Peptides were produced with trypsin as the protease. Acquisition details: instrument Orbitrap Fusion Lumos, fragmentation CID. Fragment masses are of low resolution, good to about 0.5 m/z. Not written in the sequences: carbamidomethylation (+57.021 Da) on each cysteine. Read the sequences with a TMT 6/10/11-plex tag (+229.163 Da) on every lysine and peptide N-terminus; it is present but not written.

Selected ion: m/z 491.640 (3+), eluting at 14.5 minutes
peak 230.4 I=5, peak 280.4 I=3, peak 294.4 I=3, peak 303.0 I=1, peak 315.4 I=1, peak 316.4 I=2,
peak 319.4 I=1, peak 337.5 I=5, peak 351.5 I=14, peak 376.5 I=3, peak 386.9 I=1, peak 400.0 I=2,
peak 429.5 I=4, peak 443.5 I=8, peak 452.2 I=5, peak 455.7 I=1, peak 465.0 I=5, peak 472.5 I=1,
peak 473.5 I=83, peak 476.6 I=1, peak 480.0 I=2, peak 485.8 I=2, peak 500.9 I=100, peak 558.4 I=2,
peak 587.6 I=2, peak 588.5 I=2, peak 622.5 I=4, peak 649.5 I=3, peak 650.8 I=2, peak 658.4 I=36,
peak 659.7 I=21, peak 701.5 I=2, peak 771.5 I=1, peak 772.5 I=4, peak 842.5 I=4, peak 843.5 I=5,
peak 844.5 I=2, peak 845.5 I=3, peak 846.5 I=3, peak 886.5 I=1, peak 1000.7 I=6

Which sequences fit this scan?
KNPSDPK (99%)

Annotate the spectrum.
{"294.4": "b1++", "351.5": "b2++", "376.5": "y1", "443.5": "b4++", "473.5": "y2", "500.9": "b5++", "587.6": "b1", "588.5": "y3", "701.5": "b2", "772.5": "y5", "1000.7": "b5"}

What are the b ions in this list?
b1, b2, b4 and b5.

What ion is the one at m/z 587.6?
m/z 587.6 is due to b1, that is, the first residue (K), charge 1+.